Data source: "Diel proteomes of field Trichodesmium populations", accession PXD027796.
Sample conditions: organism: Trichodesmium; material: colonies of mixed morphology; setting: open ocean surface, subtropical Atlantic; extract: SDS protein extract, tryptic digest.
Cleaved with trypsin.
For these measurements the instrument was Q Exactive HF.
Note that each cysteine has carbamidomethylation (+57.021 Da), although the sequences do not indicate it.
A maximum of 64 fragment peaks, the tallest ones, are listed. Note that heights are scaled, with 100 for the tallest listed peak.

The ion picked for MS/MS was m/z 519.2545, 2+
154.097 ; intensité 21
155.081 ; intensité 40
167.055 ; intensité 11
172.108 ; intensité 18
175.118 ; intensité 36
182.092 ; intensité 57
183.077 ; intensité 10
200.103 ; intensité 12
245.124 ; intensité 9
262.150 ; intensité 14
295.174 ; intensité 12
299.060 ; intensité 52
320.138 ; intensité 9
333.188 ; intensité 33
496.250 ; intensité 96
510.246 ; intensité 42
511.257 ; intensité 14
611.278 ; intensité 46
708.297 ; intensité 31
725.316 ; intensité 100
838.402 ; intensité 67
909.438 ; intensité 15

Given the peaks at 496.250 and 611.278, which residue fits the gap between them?
Taking the difference yields 115.028, in agreement with aspartate (D), residue mass 115.027.

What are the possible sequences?
- QAINDYASR (secure, 99%)

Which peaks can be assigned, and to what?
a_2 = 172.11 | y_1 = 175.12 | b_2-18 = 182.09 | b_2-17 = 183.08 | b_2 = 200.10 | y_2-17 = 245.12 | y_2 = 262.15 | b_3-18 = 295.17 | y_3 = 333.19 | y_4 = 496.25 | precursor-18^2+ = 510.25 | y_5 = 611.28 | y_6-17 = 708.30 | y_6 = 725.32 | y_7 = 838.40 | y_8 = 909.44

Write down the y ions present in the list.
y1, y2, y3, y4, y5, y6, y7 and y8.

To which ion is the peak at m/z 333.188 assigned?
What appears at m/z 333.188 is y_3, namely the last 3 residues (ASR), charge 1+.

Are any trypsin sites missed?
No, none.

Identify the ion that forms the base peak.
m/z 725.316 is assigned as y_6, that is, the last 6 residues (NDYASR), charge 1+.